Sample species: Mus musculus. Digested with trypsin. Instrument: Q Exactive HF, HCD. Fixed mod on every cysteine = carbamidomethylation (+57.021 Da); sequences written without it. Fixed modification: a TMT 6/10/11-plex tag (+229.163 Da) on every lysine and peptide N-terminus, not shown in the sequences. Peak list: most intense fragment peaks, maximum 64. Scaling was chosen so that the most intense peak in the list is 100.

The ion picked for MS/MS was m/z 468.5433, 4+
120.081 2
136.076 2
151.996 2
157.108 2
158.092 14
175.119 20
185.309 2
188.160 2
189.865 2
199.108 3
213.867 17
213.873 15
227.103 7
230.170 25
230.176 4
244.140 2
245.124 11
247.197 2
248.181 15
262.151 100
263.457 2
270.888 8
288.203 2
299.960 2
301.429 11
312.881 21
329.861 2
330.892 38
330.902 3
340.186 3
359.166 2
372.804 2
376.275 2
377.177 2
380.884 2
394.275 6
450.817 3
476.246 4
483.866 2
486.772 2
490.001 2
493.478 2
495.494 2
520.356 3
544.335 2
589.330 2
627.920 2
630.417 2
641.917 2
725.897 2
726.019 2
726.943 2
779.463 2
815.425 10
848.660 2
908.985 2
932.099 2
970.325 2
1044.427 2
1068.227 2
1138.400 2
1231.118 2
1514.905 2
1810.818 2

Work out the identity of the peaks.
157.108 -> y1-H2O | 158.092 -> y1-NH3 | 175.119 -> y1 | 199.108 -> int(PE-CO) | 227.103 -> int(PE) | 230.170 -> whole tag | 244.140 -> y2-H2O | 245.124 -> y2-NH3 | 262.151 -> y2 | 340.186 -> int(PEL) | 359.166 -> y3-H2O | 377.177 -> y3 | 394.275 -> b3++ | 450.817 -> b4++ | 476.246 -> y4 | 520.356 -> b5-NH3++ | 589.330 -> y5 | 641.917 -> b7++ | 815.425 -> y7

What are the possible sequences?
KLSLRPELVDSR
Confidence in the match: confident
Runners-up: nothing close

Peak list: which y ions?
y1, y2, y3, y4, y5 and y7.